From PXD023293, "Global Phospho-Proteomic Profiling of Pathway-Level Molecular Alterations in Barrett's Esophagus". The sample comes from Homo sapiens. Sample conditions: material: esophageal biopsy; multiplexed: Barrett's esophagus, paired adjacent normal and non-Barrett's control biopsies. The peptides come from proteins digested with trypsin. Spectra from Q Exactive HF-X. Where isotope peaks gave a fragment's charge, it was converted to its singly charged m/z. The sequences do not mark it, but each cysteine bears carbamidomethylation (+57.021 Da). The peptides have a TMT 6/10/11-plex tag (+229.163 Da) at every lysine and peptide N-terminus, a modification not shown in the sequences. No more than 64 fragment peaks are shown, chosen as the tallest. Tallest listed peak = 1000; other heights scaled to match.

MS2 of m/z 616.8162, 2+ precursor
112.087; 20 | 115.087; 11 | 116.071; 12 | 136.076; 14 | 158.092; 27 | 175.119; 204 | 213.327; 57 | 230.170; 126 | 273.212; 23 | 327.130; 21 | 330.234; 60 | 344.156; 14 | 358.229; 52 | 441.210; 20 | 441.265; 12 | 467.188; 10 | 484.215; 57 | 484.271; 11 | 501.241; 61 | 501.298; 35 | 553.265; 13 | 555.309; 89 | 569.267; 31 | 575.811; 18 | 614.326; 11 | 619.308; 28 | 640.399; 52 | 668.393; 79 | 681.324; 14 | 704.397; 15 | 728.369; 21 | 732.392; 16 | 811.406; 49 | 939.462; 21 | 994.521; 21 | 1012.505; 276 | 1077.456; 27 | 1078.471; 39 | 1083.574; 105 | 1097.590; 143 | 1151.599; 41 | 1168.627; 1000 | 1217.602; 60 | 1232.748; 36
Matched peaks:
imm(R-17) 112.087
y1-17 158.092
y1 175.119
intact tag 230.170
a1 330.234
b1 358.229
b2-64 441.265
y5-17 484.215
y5 501.241
b3-64 555.309
y6 614.326
b3 619.308
b4-64 668.393
a4 704.397
y7 728.369
b4 732.392
y8-64 811.406
b8-64 994.521
Proposed peptide: QM[Oxidation]NIPGGDR (0.99)
Elemental formula: C47[13C]4H86N15[15N]O17S
Precursor error: -0.3 ppm
Cleavages seen: 5 of 8
Taxon: Homo sapiens
Residues whose order the peaks leave open: P5-D8